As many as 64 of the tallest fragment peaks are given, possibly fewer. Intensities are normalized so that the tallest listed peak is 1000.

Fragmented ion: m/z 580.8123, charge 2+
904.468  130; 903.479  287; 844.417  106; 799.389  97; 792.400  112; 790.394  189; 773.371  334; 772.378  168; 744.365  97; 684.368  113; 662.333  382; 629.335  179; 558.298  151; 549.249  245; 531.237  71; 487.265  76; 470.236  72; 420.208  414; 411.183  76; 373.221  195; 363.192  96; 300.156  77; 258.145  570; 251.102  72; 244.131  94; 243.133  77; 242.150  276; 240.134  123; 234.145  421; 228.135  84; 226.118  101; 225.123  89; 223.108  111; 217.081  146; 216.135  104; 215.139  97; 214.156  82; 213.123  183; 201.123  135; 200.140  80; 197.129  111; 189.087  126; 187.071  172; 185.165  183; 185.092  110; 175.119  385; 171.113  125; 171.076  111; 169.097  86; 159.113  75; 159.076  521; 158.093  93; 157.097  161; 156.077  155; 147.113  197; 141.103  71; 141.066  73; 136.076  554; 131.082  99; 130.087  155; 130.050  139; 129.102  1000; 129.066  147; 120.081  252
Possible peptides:
  TGVIQLEGESK (confident)
Chemical formula: C49H85N13O19
Calculated monoisotopic mass: 1159.6085 Da
Backbone bonds with an ion: 9 of 10
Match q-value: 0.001
Neutral mass: 1159.610 Da
Peptide ends: one end was not made by the enzyme
Residues whose order the peaks leave open: T1-G2
Fragment ions:
147.113 → y1 +K
234.145 → y2 +S
363.192 → y3 +E
420.208 → y4 +G
549.249 → y5 +E
662.333 → y6 +L
790.394 → y7 +Q
903.479 → y8 +I
159.076 → b2 +TG
258.145 → b3 +V
129.102 → y1-H2O
130.087 → y1-NH3
216.135 → y2-H2O
531.237 → y5-H2O
772.378 → y7-H2O
773.371 → y7-NH3
141.066 → b2-H2O
240.134 → b3-H2O
131.082 → a2
300.156 → internal LEG

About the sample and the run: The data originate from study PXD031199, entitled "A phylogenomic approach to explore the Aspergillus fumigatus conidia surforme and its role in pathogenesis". Sample details: material: conidial surface peptides (trypsin shaving); medium: potato dextrose agar. Protease for the digest: trypsin. The mass spectrometer was Q Exactive HF.